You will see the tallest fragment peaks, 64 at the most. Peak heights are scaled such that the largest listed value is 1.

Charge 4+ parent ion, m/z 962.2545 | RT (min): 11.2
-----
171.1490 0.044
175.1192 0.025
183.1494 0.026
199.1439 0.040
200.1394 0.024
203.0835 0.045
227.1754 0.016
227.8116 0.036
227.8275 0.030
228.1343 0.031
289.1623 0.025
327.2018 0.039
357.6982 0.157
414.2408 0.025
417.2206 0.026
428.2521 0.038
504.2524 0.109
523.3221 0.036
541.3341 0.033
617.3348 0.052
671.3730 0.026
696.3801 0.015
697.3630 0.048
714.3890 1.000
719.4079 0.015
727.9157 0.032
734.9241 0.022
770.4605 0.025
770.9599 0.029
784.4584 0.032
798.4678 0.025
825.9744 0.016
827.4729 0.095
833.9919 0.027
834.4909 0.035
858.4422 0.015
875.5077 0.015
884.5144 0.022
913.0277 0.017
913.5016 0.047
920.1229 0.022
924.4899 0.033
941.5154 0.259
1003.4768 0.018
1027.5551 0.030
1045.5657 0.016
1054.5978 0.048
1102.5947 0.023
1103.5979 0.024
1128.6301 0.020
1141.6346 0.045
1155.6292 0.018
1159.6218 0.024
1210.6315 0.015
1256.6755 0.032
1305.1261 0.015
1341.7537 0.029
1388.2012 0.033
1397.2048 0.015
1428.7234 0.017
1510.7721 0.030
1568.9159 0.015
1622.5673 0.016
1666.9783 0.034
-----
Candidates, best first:
  VVQTLKEDNKSVILVTGYTDNTGNDSINIPLSQNR (confidence 0.99)
Modified residues: none; Elemental formula: C164H273N47O59; Share of listed intensity explained: 84%; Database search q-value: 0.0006; Observed mass: 3844.989 Da; Order taken from the database: K6-E7, N9-K10, S11-V12, Y18-D20, T22-D25
What each peak is:
mz,ion
175.12,y1
289.16,y2
417.22,y3
504.25,y4
617.33,y5
714.39,y6
357.70,y6++
827.47,y7
414.24,y7++
941.52,y8
1054.60,y9
1141.63,y10
199.14,b2
327.20,b3
428.25,b4
541.33,b5
798.47,b7
913.50,b8
1155.63,b10
671.37,b12++
727.92,b13++
784.46,b14++
1666.98,b15
833.99,b15++
884.51,b16++
913.03,b17++
1102.59,b20++
1159.62,b21++
696.38,y6-H2O
697.36,y6-NH3
924.49,y8-NH3
1510.77,y14-H2O
523.32,b5-H2O
719.41,b13-NH3++
875.51,b16-H2O++
1388.20,b26-NH3++
171.15,a2
200.14,internal-VQ-CO
227.18,internal-IL
228.13,internal-VQ
834.49,b15++ iso1

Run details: The peptides result from digestion with trypsin. The instrument used was Orbitrap Exploris 240.